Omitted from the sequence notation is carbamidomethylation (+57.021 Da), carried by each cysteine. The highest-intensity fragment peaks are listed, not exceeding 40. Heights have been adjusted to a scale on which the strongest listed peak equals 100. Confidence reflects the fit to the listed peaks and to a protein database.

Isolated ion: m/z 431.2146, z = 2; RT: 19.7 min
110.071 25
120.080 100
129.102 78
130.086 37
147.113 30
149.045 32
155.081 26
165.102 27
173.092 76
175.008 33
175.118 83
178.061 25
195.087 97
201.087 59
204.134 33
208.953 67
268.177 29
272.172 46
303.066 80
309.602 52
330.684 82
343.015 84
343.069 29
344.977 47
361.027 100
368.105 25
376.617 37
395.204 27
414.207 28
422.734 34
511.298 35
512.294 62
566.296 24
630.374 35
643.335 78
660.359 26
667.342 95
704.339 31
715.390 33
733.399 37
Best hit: GHTEVYR, strong
Modifications: none; Molecular formula: C37H56N12O12; Share of listed intensity explained: 16%; Cleavages seen: 3 of 6; Taxon: Mycobacterium tuberculosis; Observed mass: 860.415 Da
Matched peaks: 195.087 -> b2, 667.342 -> y5, 175.118 -> y1, 110.071 -> imm. H, 566.296 -> y4

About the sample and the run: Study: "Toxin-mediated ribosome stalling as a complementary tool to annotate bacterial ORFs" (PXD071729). Material from Mycobacterium tuberculosis H37Rv was analysed. Proteins were cut into peptides with trypsin. Acquisition was done on Orbitrap Eclipse.